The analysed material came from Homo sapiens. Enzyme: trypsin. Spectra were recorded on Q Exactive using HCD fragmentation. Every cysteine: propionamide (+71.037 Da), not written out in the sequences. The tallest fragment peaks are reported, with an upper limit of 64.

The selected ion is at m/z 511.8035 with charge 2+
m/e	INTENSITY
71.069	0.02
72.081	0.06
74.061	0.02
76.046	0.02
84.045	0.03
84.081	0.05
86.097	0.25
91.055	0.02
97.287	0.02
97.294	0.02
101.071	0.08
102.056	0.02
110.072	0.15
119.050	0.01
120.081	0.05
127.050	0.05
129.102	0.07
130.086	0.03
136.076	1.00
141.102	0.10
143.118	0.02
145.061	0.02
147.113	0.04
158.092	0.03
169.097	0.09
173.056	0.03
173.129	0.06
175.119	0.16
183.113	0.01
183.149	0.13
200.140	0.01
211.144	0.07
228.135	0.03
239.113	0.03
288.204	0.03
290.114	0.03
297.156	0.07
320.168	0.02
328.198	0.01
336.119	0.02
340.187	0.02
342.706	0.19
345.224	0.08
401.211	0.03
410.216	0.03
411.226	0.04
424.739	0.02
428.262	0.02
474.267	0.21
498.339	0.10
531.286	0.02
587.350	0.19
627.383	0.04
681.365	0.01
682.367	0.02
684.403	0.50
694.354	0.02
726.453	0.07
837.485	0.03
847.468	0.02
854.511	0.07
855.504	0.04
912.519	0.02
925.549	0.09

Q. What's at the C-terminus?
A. It is arginine (R).

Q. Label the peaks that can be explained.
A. 175.119 (y(1) +R), 288.204 (y(2) +L), 498.339 (y(4) +PL), 627.383 (y(5) +E), 726.453 (y(6) +V), 854.511 (y(7) +Q), 925.549 (y(8) +A), 169.097 (b(2) +PA), 297.156 (b(3) +Q), 158.092 (y(1)-NH3), 837.485 (y(7)-NH3), 141.102 (a(2)), 340.187 (int. EPL), 72.081 (imm V), 84.045 (imm E-H2O), 86.097 (imm L/I), 101.071 (imm Q), 102.056 (imm E)

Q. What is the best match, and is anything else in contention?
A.
* PAQVEPLLR (confidence 99%)